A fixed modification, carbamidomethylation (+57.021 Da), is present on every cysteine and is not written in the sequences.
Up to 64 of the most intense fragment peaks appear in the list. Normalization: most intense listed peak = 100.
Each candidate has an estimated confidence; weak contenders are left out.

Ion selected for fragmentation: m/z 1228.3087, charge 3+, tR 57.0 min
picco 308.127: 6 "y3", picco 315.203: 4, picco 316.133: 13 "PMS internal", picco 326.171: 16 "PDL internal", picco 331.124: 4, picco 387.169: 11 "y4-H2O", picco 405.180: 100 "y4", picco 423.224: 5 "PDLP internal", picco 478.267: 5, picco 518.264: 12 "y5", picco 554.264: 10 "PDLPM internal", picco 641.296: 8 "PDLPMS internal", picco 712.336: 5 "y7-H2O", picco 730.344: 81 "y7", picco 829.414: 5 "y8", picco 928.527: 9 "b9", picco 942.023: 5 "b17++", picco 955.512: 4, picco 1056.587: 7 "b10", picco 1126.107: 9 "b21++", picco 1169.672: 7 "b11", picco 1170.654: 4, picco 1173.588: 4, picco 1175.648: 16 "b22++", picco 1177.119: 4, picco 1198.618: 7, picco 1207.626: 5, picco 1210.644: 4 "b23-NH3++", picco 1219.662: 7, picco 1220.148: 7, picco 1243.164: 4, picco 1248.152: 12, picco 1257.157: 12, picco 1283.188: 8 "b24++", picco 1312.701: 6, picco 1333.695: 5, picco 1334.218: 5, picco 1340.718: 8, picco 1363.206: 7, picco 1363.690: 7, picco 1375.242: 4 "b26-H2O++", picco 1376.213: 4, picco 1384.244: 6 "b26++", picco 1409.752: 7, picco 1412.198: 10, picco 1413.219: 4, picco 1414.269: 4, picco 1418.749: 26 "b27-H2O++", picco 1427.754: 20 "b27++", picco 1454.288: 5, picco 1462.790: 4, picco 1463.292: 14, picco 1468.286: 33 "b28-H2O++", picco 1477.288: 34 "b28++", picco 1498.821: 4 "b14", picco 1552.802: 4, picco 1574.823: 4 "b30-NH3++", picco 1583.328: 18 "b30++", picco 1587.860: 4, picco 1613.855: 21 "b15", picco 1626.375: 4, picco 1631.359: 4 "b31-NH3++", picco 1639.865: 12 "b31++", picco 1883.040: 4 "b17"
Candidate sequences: {"IVLDGPPVHQLSLEDLRPEAAVSQTTSVPDLPMSA": 0.90}
Modifications: none | Formula: C161H264N42O54S | Calculated mass: 3681.8924 Da | Bonds covered: 15 of 34 | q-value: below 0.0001 | From protein: Glutamine amidotransferase type-2 domain-containing protein (FRAAL6624, Q0RBD9) | Order not fixed by the main ion series: I1-H9, S12-E14, L16-R17, P18-A21, S23-Q24, P29-D30, M33-A35

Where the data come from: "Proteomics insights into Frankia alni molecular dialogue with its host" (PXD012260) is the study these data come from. Species of origin: Frankia alni ACN14a. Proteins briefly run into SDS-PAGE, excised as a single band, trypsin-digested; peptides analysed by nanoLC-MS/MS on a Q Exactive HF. Sample conditions: strain: ACN14a. The peptides result from digestion with trypsin.